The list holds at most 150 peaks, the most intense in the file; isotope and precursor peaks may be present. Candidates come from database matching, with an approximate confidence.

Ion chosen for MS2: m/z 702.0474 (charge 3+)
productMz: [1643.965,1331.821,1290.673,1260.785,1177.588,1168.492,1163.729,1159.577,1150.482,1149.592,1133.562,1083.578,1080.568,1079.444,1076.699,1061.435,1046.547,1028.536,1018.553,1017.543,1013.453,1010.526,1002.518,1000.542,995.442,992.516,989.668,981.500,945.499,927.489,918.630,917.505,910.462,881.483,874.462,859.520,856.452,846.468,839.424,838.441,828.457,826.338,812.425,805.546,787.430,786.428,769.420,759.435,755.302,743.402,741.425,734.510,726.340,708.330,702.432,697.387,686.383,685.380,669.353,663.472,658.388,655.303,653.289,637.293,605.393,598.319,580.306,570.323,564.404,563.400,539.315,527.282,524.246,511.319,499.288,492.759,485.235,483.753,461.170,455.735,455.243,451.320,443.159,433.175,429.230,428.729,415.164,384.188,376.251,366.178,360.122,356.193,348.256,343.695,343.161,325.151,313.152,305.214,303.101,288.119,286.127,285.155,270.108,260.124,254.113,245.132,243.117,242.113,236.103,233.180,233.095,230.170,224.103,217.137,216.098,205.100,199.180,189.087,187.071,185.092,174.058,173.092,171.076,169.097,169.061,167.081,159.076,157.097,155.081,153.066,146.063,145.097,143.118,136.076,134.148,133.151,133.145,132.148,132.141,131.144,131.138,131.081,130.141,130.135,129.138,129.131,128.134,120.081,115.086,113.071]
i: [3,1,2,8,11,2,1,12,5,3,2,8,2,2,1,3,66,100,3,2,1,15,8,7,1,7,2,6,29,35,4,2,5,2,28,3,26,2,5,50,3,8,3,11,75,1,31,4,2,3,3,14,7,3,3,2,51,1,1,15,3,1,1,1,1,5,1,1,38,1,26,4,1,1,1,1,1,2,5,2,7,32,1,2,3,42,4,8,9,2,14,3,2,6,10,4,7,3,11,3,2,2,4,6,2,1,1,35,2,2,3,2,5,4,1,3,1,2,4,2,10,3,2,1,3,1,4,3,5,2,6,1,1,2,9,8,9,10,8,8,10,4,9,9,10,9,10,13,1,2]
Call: [+42.0106]-MEGTPSGAAPSSALAAVLK[+304.2071]
Chance of being right: 99%
Modifications: acetylation on the N-terminus and a TMTpro tag on K19
Calculated monoisotopic mass: 2103.1206 Da
Precursor mass error: -0.1 ppm
Share of listed intensity explained: 24%
Protein: Deoxyhypusine synthase (Dhps, Q6AY53)
Species: Rattus norvegicus
Residues whose order the peaks leave open: P5-A8
Assigned peaks: {"128.134": "reporter ion", "129.131": "reporter ion", "129.138": "reporter ion", "130.135": "reporter ion", "130.141": "reporter ion", "131.138": "reporter ion", "131.144": "reporter ion", "132.141": "reporter ion", "132.148": "reporter ion", "133.145": "reporter ion", "133.151": "reporter ion", "134.148": "reporter ion", "146.063": "a1+", "174.058": "b1+", "303.101": "b2+", "305.214": "whole tag", "360.122": "b3+", "433.175": "a4+", "443.159": "b4-H2O+", "451.320": "y1+", "461.170": "b4+", "564.404": "y2+", "663.472": "y3+", "734.510": "y4+", "755.302": "b8-H2O+", "805.546": "y5+", "826.338": "b9-H2O+", "918.630": "y6+", "989.668": "y7+", "1076.699": "y8+", "1163.729": "y9+", "1168.492": "b13-H2O+", "1260.785": "y10+", "1331.821": "y11+", "1643.965": "y15+"}

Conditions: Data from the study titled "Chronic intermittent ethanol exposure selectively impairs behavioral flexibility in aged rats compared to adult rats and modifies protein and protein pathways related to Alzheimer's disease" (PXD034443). The origin of the sample is Rattus norvegicus. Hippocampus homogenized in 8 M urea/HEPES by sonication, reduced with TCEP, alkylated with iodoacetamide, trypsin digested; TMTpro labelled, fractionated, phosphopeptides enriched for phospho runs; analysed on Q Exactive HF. Recorded for this sample: material: hippocampus; time: aged (70 weeks old at start); tmt mix: ethanol gavage and water gavage rats; fraction: 2. Enzyme: trypsin. Spectra were acquired on Q Exactive HF.